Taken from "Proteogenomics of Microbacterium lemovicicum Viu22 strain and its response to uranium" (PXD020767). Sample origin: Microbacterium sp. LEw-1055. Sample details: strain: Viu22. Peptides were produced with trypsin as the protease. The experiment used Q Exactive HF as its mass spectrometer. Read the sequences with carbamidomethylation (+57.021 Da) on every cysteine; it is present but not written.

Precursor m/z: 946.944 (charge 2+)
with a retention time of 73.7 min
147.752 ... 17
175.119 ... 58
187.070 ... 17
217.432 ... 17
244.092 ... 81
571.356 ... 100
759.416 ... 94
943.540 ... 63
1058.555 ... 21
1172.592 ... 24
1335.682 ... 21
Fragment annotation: 175.119 is y1 | 571.356 is y5 | 759.416 is y7 | 943.540 is y9 | 1058.555 is y10 | 1172.592 is y11 | 1335.682 is y12 | 187.070 is b2 | 244.092 is b3
Shortlist:
1. ADGADQYNDALGMPTVVR | confident, 99%
Modifications: none; Chemical formula: C79H125N23O29S; Theoretical neutral mass: 1891.8734 Da; Backbone bonds with an ion: 9 of 17; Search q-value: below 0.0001